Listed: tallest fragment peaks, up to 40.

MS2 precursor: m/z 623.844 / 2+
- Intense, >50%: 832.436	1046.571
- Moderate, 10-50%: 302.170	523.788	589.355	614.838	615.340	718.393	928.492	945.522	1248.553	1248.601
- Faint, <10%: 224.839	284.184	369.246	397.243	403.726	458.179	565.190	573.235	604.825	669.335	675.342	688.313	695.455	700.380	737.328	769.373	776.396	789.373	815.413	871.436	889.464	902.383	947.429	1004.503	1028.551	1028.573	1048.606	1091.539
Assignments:
y9	945.522
y10	1046.571
y10^2+	523.788
b3	302.170
y7-17	700.380
y9-17	928.492
b8-18	769.373
parent-18^2+	614.838
parent-18^2+ iso1	615.340
Call: SITEVGEALKTV
Confidence: doubtful
Alternatives: SLTPFMVNIPK - doubtful
Measured neutral mass: 1245.673 Da

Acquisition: Organism: Homo sapiens. Enzymatic digestion was performed using trypsin. The peptide ions were fragmented by CID; the mass spectrometer was timsTOF Pro.